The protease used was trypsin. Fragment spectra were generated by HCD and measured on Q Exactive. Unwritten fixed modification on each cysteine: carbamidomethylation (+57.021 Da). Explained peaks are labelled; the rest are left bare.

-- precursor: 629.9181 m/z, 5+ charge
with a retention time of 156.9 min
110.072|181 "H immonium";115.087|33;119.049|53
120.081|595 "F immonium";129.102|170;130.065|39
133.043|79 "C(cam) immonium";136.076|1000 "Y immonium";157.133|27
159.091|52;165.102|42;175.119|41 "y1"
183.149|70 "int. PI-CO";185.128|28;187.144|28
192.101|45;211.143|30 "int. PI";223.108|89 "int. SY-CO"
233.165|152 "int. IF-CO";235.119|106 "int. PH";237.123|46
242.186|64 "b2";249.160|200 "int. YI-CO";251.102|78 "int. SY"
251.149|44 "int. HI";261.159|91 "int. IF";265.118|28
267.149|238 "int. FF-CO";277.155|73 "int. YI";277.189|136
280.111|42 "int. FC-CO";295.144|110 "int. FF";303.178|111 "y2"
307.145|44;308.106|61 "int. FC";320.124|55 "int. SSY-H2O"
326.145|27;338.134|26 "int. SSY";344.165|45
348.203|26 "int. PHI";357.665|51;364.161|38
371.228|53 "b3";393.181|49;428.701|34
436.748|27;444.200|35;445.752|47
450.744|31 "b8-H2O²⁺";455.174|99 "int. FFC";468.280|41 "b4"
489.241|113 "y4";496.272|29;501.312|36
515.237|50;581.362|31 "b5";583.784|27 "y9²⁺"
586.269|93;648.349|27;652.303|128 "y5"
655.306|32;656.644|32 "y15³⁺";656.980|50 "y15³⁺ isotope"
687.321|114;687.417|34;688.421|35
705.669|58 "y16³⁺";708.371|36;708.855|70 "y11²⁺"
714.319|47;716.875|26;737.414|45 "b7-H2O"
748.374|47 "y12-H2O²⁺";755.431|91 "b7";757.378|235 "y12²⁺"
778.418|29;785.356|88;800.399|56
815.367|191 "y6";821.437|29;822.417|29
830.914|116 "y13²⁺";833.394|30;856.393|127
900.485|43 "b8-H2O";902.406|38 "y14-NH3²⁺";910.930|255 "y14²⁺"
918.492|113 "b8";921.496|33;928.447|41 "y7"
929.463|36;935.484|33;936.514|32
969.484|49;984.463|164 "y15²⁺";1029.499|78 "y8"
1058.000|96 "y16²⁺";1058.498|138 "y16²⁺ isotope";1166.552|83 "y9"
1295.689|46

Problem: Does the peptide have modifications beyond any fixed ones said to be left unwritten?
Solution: No, nothing to report.

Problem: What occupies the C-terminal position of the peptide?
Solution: That is arginine (R).

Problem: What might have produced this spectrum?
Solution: LKEPISSYIFFCFPHIHTIYYGEQR - firm, 99%